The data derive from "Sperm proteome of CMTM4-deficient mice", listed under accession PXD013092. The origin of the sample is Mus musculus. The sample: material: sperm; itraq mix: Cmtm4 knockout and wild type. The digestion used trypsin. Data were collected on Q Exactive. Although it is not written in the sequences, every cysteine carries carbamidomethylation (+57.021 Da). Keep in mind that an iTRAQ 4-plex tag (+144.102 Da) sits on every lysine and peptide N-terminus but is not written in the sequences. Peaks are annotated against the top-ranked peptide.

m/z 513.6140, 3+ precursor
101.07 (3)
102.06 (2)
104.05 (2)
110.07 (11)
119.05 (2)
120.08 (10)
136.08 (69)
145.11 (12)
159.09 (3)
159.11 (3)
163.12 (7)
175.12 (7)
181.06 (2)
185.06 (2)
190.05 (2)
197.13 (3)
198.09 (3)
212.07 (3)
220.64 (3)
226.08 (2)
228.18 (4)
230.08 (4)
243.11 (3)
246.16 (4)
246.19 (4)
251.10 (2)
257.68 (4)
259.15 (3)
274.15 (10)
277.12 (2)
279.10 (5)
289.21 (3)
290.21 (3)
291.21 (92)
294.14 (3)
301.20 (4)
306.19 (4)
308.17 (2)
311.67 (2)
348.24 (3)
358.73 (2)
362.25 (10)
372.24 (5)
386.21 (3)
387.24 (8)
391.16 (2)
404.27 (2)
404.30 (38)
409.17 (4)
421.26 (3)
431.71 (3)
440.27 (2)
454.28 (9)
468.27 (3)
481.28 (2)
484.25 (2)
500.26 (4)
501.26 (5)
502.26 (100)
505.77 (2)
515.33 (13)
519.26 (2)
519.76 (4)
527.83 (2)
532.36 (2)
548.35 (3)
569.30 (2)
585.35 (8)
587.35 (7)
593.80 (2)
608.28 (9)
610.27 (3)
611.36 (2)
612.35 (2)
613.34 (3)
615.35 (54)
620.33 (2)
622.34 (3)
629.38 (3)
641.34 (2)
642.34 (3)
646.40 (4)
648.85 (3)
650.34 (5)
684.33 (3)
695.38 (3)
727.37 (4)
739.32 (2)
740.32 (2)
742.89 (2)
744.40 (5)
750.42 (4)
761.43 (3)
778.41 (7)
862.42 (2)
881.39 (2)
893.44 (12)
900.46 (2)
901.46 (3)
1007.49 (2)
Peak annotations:
- y1 +K, 291.21
- y2 +I, 404.30
- y3 +Q, 532.36
- y4 +N, 646.40
- y5 +D, 761.43
- b1 +E, 274.15
- b2 +L, 387.24
- b3 +D, 502.26
- b4 +L, 615.35
- b5 +Y, 778.41
- b6 +D, 893.44
- b7 +N, 1007.49
- y3-17, 515.33
- y4-17, 629.38
- y5-17, 744.40
- b3-18, 484.25
- a1, 246.16
- a4, 587.35
- internal DN, 230.08
- internal NQ, 243.11
- internal YD-28, 251.10
- internal YD, 279.10
- imm. Q, 101.07
- imm. E, 102.06
- imm. Y, 136.08
- intact tag, 145.11
Proposed peptide: ELDLYDNQIK
Probability correct: 0.99
PTMs: only the fixed ones | Elemental formula: C63[13C]6H111N15[15N]2O22 | Calculated monoisotopic mass: 1537.8232 Da | Intensity explained: 64% | Source protein: Protein phosphatase 1 regulatory subunit 7 (Ppp1r7, Q3UM45) | Protein positions: 125-134 | Organism: Mus musculus